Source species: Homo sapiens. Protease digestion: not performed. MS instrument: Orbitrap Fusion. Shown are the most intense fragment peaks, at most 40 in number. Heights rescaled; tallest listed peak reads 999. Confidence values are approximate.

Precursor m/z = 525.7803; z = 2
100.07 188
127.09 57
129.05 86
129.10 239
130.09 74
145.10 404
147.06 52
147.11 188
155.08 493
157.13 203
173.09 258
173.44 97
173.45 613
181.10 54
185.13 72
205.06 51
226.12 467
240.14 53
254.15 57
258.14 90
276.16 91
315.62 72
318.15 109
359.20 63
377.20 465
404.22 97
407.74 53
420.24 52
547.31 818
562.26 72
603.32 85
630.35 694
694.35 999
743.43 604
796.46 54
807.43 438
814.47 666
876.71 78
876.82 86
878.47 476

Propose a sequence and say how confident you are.
ATALM(+15.99)GLTEK (prob. 99%)

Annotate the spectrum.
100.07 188 ?
127.09 57 ?
129.05 86 ?
129.10 239 y1-H2O
130.09 74 y1-NH3
145.10 404 a2
147.06 52 ?
147.11 188 y1
155.08 493 b2-H2O
157.13 203 AL-CO internal
173.09 258 b2
173.44 97 ?
173.45 613 ?
181.10 54 ?
185.13 72 AL internal
205.06 51 M(+15.99)G internal
226.12 467 b3-H2O
240.14 53 ?
254.15 57 ?
258.14 90 y2-H2O
276.16 91 y2
315.62 72 ?
318.15 109 LM(+15.99)G internal
359.20 63 y3-H2O
377.20 465 y3
404.22 97 y7(2+)
407.74 53 ?
420.24 52 ?
547.31 818 y5
562.26 72 ?
603.32 85 ?
630.35 694 y6-CH4SO
694.35 999 y6
743.43 604 y7-CH4SO
796.46 54 ?
807.43 438 y7
814.47 666 y8-CH4SO
876.71 78 ?
876.82 86 ?
878.47 476 y8

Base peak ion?
The peak at m/z 694.35 comes from y6, that is, the last 6 residues (MGLTEK), charge 1+.

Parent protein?
Plasma membrane ascorbate-dependent reductase CYBRD1 (CYBRD1, Q53TN4), residues 172 to 181.

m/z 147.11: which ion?
m/z 147.11 corresponds to y1, i.e. the last residue (K), charge 1+.